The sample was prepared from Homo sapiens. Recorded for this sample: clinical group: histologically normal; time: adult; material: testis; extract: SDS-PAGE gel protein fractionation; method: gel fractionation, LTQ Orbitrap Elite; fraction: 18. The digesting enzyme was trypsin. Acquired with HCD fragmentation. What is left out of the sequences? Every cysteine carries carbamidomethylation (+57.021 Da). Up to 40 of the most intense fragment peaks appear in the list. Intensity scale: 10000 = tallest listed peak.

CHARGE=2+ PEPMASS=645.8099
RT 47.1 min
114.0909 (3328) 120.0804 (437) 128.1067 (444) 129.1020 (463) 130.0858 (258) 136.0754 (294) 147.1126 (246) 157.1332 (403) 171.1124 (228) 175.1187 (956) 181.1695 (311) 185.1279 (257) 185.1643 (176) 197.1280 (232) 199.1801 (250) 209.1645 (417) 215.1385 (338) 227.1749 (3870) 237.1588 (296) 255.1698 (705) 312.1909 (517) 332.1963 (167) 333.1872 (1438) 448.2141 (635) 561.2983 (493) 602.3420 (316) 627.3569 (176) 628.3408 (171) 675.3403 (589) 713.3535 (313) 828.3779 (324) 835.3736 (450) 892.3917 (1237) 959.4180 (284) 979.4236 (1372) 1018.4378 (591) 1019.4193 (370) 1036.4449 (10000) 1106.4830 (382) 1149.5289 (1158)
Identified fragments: 175.1187 is y1 +R | 333.1872 is y3 +SA | 448.2141 is y4 +D | 561.2983 is y5 +L | 675.3403 is y6 +N | 835.3736 is y7 +C | 892.3917 is y8 +G | 979.4236 is y9 +S | 1036.4449 is y10 +G | 1149.5289 is y11 +I | 255.1698 is b2 +[Acetyl]-VI | 312.1909 is b3 +G | 1018.4378 is y10-H2O | 1019.4193 is y10-NH3 | 237.1588 is b2-H2O | 114.0909 is a1 | 227.1749 is a2 | 171.1124 is internal IG
Best candidate: [Acetyl]-VIGSGCNLDSAR
Confidence: 0.99
Modifications: acetylation on the N-terminus
Chemical formula: C51H87N17O20S
Calculated monoisotopic mass: 1289.6034 Da
Measured neutral mass: 1289.605 Da
Order taken from the database: S10-A11